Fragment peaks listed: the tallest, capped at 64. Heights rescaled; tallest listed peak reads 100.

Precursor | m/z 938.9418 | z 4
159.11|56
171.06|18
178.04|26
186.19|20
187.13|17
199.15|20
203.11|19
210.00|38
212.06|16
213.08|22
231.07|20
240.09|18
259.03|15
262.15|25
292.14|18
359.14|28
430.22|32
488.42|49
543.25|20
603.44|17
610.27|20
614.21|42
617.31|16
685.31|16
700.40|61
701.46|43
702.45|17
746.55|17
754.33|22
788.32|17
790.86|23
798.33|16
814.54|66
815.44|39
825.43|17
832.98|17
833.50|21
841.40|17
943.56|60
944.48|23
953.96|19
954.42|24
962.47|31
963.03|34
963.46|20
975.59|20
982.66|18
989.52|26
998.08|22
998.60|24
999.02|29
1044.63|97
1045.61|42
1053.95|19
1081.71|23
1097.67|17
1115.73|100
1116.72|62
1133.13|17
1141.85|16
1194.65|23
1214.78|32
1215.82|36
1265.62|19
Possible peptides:
- ATGHSYEKYNNWETIEAWTEQVATENPDLISR (0.99)
Molecular formula: C165H242N44O57; Theoretical neutral mass: 3751.7390 Da; Intensity explained: 49%; Order taken from the database: A1-T2, G3-Y6, E7-N11, W12-E13, T14-E16, W18-T19, E20-Q21, S31-R32
Peak annotations:
159.11	immonium W
262.15	y(2)
488.42	y(4)
603.44	y(5)
617.31	b(6)
700.40	y(6)
790.86	b(13)++
814.54	y(7)
815.44	y(7) iso1
943.56	y(8)
944.48	y(8) iso1
962.47	b(16)++
998.08	b(17)++
1044.63	y(9)
1045.61	y(9) iso1
1097.67	y(10)-H2O
1115.73	y(10)
1116.72	y(10) iso1
1141.85	b(19)++
1194.65	y(30)+++
1214.78	y(11)
1265.62	b(11)

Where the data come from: The digestion used trypsin. Frag. method: HCD. Fragment m/z values are accurate only to about 0.5.